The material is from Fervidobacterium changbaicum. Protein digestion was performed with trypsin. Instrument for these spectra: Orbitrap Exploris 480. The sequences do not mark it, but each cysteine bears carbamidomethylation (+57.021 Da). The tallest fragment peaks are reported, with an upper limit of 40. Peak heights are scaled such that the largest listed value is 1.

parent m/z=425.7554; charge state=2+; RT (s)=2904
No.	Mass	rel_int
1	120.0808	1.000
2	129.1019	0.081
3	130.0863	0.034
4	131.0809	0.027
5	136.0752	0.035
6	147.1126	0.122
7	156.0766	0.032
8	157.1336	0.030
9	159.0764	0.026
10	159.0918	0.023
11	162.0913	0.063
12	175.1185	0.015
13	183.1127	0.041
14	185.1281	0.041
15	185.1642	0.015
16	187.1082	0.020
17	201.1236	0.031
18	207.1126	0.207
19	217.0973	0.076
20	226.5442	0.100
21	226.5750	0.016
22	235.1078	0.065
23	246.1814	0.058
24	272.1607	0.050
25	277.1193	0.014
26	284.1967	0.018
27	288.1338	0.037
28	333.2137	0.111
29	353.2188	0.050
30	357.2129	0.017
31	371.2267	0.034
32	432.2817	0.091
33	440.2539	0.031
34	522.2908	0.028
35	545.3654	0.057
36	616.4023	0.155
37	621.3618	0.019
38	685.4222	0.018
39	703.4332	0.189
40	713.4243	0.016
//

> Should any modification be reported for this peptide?
Nope.

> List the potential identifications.
FSAIVSVK 99%

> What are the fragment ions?
y(1) 147.1126
y(2) 246.1814
y(3) 333.2137
y(4) 432.2817
y(5) 545.3654
y(6) 616.4023
y(7) 703.4332
b(2) 235.1078
y(1)-H2O 129.1019
y(1)-NH3 130.0863
y(7)-H2O 685.4222
b(2)-H2O 217.0973
b(3)-H2O 288.1338
a(2) 207.1126
int(SA-CO) 131.0809
int(AI-CO) 157.1336
int(SA) 159.0764
int(AI) 185.1281
int(VS) 187.1082
int(SAI) 272.1607
int(AIV) 284.1967
int(SAIV) 371.2267
imm F 120.0808

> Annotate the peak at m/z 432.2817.
m/z 432.2817 is identified as y(4), representing the last 4 residues (VSVK), charge 1+.

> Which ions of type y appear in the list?
y1, y2, y3, y4, y5, y6 and y7.

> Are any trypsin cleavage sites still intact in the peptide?
There are none.